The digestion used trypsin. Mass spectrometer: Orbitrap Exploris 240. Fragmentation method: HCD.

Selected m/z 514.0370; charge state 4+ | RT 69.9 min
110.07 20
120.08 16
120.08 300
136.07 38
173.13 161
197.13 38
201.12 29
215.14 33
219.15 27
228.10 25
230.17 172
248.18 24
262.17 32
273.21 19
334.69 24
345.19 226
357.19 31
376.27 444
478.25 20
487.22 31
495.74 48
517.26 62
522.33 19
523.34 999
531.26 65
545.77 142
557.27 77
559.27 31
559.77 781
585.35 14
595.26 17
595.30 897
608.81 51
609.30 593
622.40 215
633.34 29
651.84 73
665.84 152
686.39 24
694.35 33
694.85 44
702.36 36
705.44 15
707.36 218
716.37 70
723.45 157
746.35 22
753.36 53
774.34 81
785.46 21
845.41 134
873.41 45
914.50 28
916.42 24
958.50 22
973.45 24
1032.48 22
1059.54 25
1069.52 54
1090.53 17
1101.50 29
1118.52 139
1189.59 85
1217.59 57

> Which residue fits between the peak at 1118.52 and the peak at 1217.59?
Gap: 99.07 | Match: valine (V) | Residue mass: 99.07

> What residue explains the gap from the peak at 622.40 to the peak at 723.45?
Peak-to-peak difference 101.05; matches threonine (T), residue mass 101.05.

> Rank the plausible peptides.
  (+229.16)-DPDRGYGAGVITVFK(+229.16)	99%

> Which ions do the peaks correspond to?
y2 at 523.34 | b9^2+ at 559.77 | b10^2+ at 609.30 | y1 at 376.27 | immonium F at 120.08 | b1 at 345.19 | b12-H2O^2+ at 707.36 | y3 at 622.40 | intact tag at 230.17 | int(TV-CO) at 173.13 | y4 at 723.45 | b11^2+ at 665.84 | b9 at 1118.52 | a10 at 1189.59 | b3 at 557.27 | b12^2+ at 716.37 | b8^2+ at 531.26 | b10 at 1217.59 | b5-NH3 at 753.36 | b7^2+ at 495.74 | int(IT-H2O) at 197.13 | immonium Y at 136.07 | int(IT) at 215.14 | y2^2+ at 262.17 | b4^2+ at 357.19 | b7-NH3^2+ at 487.22 | b9-NH3 at 1101.50 | int(TV) at 201.12 | b7-NH3 at 973.45 | b6-NH3 at 916.42 | a9 at 1090.53 | y4-H2O at 705.44

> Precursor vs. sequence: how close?
Using the theoretical m/z of 514.0425, one obtains an error of -10.7 ppm.

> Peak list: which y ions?
y1, y2, y3 and y4.

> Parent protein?
ADP-ribosylhydrolase ARH3 (Adprs, Q8CG72), residues 117 to 131.

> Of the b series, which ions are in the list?
b1, b3, b4, b7, b8, b9, b10, b11 and b12.